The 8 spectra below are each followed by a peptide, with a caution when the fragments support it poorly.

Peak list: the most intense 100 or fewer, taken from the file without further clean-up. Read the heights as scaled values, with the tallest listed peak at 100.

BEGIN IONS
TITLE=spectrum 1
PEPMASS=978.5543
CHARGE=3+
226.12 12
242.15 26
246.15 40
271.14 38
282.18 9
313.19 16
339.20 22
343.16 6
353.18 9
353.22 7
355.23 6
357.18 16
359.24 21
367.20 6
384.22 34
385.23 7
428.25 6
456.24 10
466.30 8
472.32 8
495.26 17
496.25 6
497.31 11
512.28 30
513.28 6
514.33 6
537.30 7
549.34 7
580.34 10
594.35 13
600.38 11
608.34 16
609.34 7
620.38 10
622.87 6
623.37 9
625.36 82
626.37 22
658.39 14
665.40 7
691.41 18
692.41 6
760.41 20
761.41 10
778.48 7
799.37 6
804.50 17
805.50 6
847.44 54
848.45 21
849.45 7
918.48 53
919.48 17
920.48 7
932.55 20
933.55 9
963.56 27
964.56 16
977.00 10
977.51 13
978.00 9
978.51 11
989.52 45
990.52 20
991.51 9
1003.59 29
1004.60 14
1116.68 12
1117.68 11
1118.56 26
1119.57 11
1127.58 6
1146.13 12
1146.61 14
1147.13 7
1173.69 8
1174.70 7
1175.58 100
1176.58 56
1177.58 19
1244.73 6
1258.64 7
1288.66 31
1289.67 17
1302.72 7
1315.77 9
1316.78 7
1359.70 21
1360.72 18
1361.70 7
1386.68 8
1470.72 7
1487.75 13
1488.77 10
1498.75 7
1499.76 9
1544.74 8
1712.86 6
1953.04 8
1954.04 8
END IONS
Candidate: not identified

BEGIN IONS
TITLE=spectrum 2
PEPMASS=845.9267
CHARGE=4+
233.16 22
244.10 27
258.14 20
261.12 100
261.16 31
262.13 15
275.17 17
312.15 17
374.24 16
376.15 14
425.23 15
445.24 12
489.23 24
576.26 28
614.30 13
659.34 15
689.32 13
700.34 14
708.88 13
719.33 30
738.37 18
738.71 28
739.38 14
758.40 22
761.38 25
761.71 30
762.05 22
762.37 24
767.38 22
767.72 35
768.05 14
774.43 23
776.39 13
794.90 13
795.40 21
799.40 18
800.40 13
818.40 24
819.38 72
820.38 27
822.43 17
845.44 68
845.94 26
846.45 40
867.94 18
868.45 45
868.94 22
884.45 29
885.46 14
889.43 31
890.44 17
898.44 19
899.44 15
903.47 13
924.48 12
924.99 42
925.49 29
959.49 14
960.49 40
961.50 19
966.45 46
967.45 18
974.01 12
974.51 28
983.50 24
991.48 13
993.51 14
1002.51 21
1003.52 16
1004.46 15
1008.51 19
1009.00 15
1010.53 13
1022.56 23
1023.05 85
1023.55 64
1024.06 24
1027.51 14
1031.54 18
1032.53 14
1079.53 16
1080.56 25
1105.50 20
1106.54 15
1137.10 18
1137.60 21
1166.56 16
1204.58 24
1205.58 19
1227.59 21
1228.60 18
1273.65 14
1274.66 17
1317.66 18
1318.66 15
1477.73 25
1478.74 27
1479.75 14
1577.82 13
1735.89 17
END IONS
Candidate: none found

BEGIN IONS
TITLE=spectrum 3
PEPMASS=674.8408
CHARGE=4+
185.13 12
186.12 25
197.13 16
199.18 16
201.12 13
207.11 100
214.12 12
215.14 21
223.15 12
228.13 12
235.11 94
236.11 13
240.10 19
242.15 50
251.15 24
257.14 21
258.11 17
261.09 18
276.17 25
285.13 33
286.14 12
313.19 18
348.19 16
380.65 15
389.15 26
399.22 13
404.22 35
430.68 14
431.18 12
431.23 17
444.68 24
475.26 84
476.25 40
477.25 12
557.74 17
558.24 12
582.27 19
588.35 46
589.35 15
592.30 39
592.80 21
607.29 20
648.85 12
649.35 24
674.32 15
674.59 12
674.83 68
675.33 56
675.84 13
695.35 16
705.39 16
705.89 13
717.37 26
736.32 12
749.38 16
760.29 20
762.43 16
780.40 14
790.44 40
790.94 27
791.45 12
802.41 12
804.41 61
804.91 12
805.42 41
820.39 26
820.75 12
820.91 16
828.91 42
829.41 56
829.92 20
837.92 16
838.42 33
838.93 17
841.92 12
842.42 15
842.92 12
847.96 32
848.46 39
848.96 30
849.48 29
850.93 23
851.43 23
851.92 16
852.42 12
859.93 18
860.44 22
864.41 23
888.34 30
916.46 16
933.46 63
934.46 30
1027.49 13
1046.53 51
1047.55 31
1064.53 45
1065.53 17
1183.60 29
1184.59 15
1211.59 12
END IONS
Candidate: none found

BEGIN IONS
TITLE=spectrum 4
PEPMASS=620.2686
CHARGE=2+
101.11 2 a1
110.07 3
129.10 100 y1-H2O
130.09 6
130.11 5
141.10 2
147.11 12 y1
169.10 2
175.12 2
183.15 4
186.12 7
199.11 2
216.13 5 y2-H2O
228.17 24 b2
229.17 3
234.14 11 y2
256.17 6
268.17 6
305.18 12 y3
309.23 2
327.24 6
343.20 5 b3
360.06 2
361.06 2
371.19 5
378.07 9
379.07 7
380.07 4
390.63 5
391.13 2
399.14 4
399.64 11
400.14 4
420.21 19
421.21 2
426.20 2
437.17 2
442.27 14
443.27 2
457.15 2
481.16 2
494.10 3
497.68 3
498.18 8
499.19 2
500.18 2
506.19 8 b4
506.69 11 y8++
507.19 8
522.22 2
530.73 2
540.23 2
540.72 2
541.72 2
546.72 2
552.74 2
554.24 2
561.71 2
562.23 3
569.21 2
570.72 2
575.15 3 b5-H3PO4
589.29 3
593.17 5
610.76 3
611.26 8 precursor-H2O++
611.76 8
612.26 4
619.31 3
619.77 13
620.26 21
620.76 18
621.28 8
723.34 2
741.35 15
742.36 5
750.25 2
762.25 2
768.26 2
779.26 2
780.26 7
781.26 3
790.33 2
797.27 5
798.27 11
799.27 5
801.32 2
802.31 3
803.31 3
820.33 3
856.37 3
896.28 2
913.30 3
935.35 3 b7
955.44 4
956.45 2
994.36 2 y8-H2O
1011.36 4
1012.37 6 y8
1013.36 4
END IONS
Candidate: QVDYS(+79.97)VYASK
Reliability: uncertain, 55%
Alternatives: QVDYSVY(+79.97)ASK (outside chance, 25%); QVDY(+79.97)SVYASK (outside chance, 10%); VQDYS(+79.97)VYASK (outside chance, 5%)

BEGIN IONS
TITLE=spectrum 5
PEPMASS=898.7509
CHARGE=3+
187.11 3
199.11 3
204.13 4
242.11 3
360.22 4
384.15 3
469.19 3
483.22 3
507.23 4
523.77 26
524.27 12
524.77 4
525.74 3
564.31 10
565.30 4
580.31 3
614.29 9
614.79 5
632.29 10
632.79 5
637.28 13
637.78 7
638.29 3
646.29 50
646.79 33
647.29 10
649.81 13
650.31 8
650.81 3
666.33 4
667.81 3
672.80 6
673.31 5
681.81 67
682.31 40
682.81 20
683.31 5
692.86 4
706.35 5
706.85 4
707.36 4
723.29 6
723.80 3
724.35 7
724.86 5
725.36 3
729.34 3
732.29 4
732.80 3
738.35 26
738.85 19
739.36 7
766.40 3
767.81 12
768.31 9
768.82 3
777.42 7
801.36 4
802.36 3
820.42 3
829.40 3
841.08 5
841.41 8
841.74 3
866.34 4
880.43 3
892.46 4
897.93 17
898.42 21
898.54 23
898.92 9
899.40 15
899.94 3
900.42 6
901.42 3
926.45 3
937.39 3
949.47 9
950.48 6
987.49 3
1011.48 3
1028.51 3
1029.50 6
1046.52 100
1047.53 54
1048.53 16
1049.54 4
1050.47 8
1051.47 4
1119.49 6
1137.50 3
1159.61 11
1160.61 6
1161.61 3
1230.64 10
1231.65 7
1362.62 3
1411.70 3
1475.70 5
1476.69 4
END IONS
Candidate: unassigned

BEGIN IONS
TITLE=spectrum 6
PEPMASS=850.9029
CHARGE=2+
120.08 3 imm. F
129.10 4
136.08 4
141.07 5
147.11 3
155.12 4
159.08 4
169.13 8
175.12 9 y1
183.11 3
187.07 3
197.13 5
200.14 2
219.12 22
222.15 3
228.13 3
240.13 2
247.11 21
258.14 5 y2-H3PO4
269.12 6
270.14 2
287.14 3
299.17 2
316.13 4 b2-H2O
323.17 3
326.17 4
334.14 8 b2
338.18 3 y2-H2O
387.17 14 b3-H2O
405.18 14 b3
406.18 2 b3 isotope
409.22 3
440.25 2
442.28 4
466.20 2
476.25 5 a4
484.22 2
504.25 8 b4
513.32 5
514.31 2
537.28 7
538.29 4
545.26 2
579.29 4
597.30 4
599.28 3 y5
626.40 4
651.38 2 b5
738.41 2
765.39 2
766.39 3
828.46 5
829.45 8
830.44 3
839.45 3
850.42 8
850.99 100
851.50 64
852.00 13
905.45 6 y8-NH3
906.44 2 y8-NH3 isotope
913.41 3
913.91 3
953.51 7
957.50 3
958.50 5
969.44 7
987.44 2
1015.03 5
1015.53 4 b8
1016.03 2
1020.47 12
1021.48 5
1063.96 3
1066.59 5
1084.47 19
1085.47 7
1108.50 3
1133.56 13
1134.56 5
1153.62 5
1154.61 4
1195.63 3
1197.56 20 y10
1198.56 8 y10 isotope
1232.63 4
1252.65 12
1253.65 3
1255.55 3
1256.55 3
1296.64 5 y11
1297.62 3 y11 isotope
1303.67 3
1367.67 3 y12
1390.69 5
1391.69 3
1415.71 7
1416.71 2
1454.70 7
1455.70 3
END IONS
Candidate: WM(+15.99)AVFKHVSVSGT(+79.97)R
Reliability: favoured, 65%
Alternatives: WM(+15.99)AVFKHVS(+79.97)VSGTR (outside chance, 25%); WM(+15.99)AVFKHVSVS(+79.97)GTR (outside chance, 10%)

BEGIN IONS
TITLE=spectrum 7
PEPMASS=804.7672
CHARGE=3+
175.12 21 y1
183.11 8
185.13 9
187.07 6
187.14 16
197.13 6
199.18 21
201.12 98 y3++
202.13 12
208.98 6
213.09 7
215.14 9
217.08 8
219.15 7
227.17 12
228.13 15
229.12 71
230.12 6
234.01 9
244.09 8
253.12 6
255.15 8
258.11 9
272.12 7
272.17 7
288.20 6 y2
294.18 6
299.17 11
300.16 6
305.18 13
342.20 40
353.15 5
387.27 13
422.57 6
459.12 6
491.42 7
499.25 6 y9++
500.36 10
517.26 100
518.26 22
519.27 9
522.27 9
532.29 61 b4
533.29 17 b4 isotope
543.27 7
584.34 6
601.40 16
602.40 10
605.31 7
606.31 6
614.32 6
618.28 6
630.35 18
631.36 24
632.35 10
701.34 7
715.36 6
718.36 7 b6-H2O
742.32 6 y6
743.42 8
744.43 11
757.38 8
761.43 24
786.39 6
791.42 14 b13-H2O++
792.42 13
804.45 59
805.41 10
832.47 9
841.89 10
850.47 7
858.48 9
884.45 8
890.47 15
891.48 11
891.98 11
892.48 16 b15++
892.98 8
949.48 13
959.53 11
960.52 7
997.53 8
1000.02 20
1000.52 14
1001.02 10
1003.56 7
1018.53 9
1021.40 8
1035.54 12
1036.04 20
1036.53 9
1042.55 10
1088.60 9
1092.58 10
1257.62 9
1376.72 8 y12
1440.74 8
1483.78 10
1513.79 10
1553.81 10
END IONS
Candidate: YVIRGFY(+79.97)GIEHALALDILIR
Reliability: uncertain, 55%
Alternatives: none

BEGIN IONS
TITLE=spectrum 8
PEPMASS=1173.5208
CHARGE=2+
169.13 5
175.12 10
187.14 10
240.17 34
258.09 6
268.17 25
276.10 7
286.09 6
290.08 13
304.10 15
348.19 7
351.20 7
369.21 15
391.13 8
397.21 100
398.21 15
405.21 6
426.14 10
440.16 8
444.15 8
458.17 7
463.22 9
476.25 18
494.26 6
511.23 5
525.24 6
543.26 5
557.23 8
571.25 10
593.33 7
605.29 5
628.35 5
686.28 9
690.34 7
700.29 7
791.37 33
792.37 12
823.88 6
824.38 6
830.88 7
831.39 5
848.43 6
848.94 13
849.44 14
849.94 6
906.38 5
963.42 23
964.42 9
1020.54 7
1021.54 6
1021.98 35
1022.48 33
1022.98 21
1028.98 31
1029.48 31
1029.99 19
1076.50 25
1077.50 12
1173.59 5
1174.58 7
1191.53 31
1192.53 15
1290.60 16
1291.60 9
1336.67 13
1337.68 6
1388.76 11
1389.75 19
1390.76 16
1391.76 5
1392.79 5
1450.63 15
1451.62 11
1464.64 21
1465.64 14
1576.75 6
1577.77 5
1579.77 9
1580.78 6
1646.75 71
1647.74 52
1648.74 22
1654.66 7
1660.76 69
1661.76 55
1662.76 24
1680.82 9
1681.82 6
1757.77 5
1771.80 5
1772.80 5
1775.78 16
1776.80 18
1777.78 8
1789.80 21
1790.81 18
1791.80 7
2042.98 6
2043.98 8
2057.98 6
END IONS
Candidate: none found

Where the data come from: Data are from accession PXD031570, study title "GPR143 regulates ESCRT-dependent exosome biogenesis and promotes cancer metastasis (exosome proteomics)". Sampled organism(s): Homo sapiens. Data were collected on Q Exactive. Fragment m/z values are accurate only to about 0.5.